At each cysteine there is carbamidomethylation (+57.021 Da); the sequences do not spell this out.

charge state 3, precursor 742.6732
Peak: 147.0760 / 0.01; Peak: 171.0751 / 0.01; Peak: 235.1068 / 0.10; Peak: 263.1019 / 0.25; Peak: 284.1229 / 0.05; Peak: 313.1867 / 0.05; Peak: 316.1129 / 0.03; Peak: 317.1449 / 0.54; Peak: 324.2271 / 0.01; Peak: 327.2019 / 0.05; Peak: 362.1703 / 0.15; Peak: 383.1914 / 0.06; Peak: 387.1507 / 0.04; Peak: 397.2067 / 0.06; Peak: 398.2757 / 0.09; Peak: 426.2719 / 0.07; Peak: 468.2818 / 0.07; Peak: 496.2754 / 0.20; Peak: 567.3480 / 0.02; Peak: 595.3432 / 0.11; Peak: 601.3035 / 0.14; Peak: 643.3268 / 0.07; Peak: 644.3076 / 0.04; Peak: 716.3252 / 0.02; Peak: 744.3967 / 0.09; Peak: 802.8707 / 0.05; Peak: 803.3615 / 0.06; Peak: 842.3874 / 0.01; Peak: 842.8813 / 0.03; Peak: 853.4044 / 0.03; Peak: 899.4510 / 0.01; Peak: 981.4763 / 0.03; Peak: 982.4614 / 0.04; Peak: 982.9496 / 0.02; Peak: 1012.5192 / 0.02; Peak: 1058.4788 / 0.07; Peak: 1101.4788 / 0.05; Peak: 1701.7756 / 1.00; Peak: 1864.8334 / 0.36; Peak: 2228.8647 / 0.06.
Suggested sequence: DFVYPSSTRDPSASN(deam)GGGSPAR [90%]
Mods: deamidation on N15
Formula: C93H140N28O36
Calculated monoisotopic mass: 2224.9985 Da
Precursor error: -0.3 ppm
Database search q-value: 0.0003
Protein: Vinexin (SORBS3, O60504)
Residues: 355-376
Order not fixed by the main ion series: D1-F2, S6-D10, P11-A13, G16-R22
Ion assignments:
601.3035 y7
716.3252 y8
803.3615 y9
1058.4788 y12
802.8707 y17^2
1701.7756 y18
1864.8334 y19
982.4614 y20^2
263.1019 b2
362.1703 b3
842.3874 y18-H2O^2
842.8813 y18-NH3^2
235.1068 a2

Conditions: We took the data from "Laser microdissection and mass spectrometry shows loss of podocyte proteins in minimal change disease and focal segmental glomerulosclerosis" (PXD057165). The biological source of the sample is Homo sapiens. Conditions of this sample: material: kidney glomeruli (laser-microdissected, FFPE biopsy); clinical group: membranous nephropathy. Proteolysis was carried out with trypsin. The instrument used was Q Exactive.